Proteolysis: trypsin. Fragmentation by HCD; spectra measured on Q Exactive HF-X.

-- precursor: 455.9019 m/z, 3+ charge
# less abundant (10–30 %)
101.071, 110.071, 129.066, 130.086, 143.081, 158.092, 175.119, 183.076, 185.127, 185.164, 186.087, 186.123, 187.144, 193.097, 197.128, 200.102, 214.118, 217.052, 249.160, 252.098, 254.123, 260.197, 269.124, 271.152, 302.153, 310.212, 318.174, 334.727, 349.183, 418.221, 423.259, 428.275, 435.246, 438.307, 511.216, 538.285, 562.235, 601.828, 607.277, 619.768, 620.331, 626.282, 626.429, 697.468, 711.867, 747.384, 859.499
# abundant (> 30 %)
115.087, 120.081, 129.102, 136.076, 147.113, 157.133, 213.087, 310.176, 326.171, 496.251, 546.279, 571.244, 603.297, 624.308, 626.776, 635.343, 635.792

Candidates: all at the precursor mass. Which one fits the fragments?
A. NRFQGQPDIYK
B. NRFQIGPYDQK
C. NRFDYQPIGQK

A, sequence NRFQGQPDIYK.

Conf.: firm
Ion assignments: 101.071 is Imm-Q | 120.081 is Imm-F | 129.102 is y1-H2O | 130.086 is y1-NH3 | 136.076 is Imm-Y | 147.113 is y1 | 254.123 is b2-NH3 | 271.152 is b2 | 302.153 is b5++ | 310.176 is y2 | 318.174 is y5++ | 326.171 is int PDI | 418.221 is b3 | 423.259 is y3 | 538.285 is y4 | 546.279 is b4 | 603.297 is b5 | 635.343 is y5